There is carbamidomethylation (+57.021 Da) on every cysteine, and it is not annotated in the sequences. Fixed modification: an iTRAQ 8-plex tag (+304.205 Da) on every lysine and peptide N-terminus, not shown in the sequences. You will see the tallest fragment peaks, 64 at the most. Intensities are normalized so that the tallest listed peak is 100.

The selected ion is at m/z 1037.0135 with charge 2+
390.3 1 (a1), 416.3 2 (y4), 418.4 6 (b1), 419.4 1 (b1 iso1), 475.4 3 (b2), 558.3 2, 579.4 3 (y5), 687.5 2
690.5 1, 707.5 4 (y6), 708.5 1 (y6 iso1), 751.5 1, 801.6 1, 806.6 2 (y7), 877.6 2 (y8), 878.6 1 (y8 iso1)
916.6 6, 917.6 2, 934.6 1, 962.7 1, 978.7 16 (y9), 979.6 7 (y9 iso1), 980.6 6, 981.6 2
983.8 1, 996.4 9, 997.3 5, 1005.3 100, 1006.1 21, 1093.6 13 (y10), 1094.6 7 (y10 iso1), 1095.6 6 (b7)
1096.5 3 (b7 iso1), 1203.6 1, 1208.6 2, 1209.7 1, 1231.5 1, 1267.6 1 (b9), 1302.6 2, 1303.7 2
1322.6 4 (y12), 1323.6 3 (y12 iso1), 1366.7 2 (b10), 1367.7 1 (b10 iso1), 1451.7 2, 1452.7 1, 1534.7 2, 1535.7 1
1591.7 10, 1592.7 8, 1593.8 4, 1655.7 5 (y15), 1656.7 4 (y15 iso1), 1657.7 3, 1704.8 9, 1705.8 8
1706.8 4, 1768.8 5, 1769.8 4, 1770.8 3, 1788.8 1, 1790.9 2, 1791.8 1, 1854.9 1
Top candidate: LGM(ox)ENDDTAVQYAIGR, near certain
Explained intensity: 29%
Bond coverage: 10 of 15
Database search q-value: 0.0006
Residues the ladder does not order: M3-E4, N5-D6, A13-R16

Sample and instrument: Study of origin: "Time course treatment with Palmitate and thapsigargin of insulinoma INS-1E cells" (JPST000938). Organism: Rattus rattus. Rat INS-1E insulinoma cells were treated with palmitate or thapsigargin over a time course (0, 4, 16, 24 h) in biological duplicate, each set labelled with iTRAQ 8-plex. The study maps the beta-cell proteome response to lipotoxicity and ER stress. Recorded for this sample: material: INS-1E insulinoma cells; strain: INS-1E. Cleavage enzyme: trypsin. Which instrument and fragmentation? LTQ Orbitrap Velos and CID. MS2 resolution: low (0.5 m/z tolerance).